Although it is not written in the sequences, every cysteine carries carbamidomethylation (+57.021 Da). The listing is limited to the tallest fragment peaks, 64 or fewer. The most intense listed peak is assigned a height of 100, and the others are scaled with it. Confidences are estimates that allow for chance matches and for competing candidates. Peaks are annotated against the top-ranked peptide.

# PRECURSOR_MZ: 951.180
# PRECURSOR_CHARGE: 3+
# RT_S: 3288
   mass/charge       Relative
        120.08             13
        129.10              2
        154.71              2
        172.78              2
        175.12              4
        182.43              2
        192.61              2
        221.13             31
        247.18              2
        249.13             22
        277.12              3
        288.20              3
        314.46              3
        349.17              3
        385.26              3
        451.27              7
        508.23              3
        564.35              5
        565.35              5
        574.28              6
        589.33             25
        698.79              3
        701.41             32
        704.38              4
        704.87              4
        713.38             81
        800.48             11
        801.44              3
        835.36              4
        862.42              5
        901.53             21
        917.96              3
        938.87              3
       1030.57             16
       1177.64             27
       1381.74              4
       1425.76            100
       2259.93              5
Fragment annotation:
ion	m/z
imm F	120.08
y1	175.12
int(TF-CO)	221.13
int(TF)	249.13
int(FE)	277.12
y2	288.20
y3	451.27
y4	564.35
y9++	589.33
y5	701.41
y11-H2O++	704.38
b11-H2O++	704.87
y11++	713.38
y6	800.48
y7	901.53
y8	1030.57
y9	1177.64
y11	1425.76
Best candidate: (carb)-N(deam)WTLLLGNRWKTFFETVHIYLR, 45%; or (carb)-NWTLLLGN(deam)RWKTFFETVHIYLR, 35%; or (carb)-NWTLLLGNRWKTFFETVHIYLR selected as M+1, 10%
Source protein: BMP/retinoic acid-inducible neural-specific protein 1 (BRINP1, O60477) | Residues: 599-620 | Protein's organism: Homo sapiens | Neutral mass: 2850.518 Da

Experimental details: Organism: Homo sapiens. The experiment used HCD for fragmentation.